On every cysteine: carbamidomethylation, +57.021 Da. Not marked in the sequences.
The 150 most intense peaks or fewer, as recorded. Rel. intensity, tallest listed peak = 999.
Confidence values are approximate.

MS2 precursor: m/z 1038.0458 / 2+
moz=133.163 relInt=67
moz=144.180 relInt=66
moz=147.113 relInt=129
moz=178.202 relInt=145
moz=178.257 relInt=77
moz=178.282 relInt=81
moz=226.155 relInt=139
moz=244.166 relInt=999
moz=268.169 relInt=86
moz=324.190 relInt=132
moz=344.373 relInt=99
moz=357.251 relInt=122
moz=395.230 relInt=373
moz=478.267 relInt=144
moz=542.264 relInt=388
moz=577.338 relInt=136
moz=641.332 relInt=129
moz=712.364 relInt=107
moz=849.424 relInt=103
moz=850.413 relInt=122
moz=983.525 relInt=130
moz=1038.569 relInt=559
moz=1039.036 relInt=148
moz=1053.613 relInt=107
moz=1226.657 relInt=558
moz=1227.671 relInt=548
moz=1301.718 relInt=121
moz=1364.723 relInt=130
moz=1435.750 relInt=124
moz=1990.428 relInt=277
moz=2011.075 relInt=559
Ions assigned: 147.11 y1, 226.16 y2-H2O, 244.17 y2, 324.19 b3, 357.25 y3, 395.23 b4, 478.27 b5-CH4SO, 542.26 b5, 577.34 b6-CH4SO, 641.33 b6, 712.36 b7, 849.42 b8, 983.53 y9-NH3, 1226.66 y11, 1227.67 y11+i
Suggested sequence: (pyro)-QVIAM(ox)VAHPELIESSNLPK, 0.99
Chemical formula: C92H151N23O29S | Theoretical neutral mass: 2074.0769 Da | Precursor mass error: +0.1 ppm | Intensity explained: 60% | Cleavages seen: 9 of 18 | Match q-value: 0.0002 | Organism: Trichoplusia ni | Observed mass: 2074.077 Da

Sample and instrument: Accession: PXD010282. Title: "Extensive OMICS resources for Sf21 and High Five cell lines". The study covers Spodoptera frugiperda and Trichoplusia ni. Conditions of this sample: strain: High Five; material: cells; extract: tryptic peptides, high pH reversed-phase prefractionated; method: MaxQuant Andromeda peak list, HCD FTMS. Proteolysis was carried out with trypsin. Peaks come from MaxQuant's processed lists, in which most multiply charged fragments are given as 1+.